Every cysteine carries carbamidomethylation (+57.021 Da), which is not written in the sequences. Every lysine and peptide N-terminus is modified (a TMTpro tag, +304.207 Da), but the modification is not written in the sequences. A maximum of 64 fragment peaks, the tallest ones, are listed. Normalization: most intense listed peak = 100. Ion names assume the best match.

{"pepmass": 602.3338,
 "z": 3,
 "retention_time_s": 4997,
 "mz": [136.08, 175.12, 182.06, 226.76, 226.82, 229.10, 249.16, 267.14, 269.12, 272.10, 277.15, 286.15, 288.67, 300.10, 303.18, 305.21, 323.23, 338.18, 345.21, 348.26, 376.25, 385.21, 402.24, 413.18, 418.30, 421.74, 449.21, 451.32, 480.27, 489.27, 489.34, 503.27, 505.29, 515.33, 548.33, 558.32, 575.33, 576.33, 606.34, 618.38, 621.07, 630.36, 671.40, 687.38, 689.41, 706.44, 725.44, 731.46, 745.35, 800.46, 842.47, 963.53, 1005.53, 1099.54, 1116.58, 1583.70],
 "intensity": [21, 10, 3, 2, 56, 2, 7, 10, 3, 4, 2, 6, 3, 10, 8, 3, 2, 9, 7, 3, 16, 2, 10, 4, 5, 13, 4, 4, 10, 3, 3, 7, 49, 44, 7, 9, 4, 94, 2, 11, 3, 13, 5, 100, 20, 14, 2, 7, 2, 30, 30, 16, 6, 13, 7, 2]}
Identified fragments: 175.12: y1 +R | 303.18: y2 +Q | 402.24: y3 +V | 515.33: y4 +L | 630.36: y5 +D | 687.38: y6 +G | 800.46: y7 +I | 963.53: y8 +Y | 1116.58: y9 +H[+15.9949] | 376.25: b1 +A | 505.29: b2 +E | 576.33: b3 +A | 689.41: b4 +I | 842.47: b5 +H[+15.9949] | 421.74: b5^2 | 1005.53: b6 +Y | 503.27: b6^2 | 286.15: y2-17 | 1099.54: y9-17 | 558.32: b3-18 | 671.40: b4-18 | 348.26: a1 | 548.33: a3 | 249.16: internal YI-28 | 267.14: internal IH[+15.9949] | 277.15: internal YI | 338.18: internal AIH[+15.9949] | 136.08: Imm-Y | 305.21: cleaved tag
Proposed peptides:
  AEAIH[+15.9949]YIGDLVQR (0.90)
Precursor error: -0.5 ppm; Share of listed intensity explained: 76%; Observed mass: 1803.980 Da; Stretches of unproven order: none

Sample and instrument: Enzymatic digestion was performed using trypsin. The measurements were made on Orbitrap Fusion Lumos.